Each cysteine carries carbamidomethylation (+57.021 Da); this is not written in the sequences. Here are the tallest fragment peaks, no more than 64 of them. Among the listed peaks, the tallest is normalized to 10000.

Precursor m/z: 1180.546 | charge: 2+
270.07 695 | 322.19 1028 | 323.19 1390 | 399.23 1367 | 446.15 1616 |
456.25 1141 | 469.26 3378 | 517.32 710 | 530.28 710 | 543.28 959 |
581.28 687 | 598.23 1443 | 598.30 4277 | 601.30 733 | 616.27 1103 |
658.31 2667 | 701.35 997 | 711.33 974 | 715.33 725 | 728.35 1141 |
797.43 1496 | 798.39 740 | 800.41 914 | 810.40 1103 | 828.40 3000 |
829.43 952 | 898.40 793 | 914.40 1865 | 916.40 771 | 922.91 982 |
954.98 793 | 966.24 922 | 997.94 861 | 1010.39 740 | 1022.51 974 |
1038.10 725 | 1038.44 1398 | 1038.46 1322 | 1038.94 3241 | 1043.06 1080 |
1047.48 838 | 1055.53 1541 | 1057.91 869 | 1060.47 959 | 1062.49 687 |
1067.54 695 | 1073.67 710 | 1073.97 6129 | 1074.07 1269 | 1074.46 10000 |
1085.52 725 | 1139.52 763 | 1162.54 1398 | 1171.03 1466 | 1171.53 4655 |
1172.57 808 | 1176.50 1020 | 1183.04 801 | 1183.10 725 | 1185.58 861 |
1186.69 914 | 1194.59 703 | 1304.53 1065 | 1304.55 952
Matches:
1. LIAN(deam)GSDGITLEDFDAEEFFR (65%)
Precursor neutral mass: 2359.077 Da
Explained peaks: y2 322.19; y3 469.26; y4 598.30; y6 798.39; y8 1060.47; y10 1304.55; b12 1185.58; y4-NH3 581.28; b8-H2O 711.33; precursor-H2O^2+ 1171.53

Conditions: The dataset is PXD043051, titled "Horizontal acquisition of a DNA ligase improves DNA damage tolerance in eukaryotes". This sample is of Adineta vaga origin. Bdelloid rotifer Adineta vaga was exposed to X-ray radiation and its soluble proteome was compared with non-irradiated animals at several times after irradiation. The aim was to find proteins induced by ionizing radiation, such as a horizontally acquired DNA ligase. The sample: material: whole animal soluble protein extract. Proteolysis: trypsin. The instrument was timsTOF Pro.